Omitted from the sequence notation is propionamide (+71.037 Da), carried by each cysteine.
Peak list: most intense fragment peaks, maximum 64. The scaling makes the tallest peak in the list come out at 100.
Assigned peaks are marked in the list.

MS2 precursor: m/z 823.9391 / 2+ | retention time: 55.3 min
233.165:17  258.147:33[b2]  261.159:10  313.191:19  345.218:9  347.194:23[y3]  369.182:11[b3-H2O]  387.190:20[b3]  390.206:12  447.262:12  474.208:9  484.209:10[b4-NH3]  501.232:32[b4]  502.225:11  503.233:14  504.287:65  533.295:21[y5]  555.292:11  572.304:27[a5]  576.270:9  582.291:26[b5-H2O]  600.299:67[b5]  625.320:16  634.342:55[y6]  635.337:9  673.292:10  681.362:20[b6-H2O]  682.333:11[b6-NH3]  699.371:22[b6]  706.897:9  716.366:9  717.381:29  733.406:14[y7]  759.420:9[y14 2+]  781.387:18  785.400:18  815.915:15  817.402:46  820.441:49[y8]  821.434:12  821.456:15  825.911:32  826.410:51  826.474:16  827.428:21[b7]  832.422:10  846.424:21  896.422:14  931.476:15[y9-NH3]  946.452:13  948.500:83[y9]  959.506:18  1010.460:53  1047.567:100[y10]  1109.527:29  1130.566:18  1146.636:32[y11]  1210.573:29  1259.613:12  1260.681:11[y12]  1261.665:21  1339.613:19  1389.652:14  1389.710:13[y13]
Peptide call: (+27.99)-TKENVVQSVTSVAEK
Conf.: more likely than not
Other possibilities: TK(+27.99)ENVVQSVTSVAEK, less likely
Protein's organism: Homo sapiens

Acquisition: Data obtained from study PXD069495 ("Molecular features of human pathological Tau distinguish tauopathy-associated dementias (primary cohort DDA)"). The sample was obtained from Homo sapiens. The sample: material: cerebral cortex; clinical group: chronic traumatic encephalopathy; extract: sarkosyl-insoluble fraction. Peptides were produced with trypsin as the protease. Measurements were performed with timsTOF Pro as the instrument.